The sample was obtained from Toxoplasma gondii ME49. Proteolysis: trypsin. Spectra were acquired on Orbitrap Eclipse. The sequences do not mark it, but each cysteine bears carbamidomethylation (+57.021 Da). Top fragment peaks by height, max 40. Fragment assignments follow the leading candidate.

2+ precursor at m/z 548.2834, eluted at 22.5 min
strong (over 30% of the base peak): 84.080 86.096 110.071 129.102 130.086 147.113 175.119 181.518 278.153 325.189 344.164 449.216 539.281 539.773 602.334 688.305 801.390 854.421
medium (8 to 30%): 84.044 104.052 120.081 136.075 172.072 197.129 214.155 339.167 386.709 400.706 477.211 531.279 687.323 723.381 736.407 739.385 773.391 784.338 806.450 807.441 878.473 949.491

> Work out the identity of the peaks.
y1 (147.113), y2 (278.153), y5 (602.334), y6 (739.385), y7 (854.421), y1-H2O (129.102), y1-NH3 (130.086), y8-H2O (949.491), b3-H2O (339.167), b4-NH3 (477.211), b6-H2O (687.323), b6-NH3 (688.305), b6-H2O++ (344.164), b7-NH3 (801.390), b7-H2O++ (400.706), a2 (214.155), p-H2O++ (539.281), p-NH3++ (539.773), int. PNI (325.189), imm Q-NH3 (84.044), imm K-NH3 (84.080), imm L/I (86.096), imm M (104.052), imm H (110.071)

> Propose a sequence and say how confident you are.
QLDHPNIMK (99%)

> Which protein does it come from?
non-specific serine/threonine protein kinase (CDPK1, A0A125YH30), residues 105 to 113 (not unique: other genes encoding it, 1).

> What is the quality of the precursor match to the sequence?
m/z (calc) = 548.2844; error = -1.8 ppm.

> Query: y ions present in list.
y1, y2, y5, y6 and y7.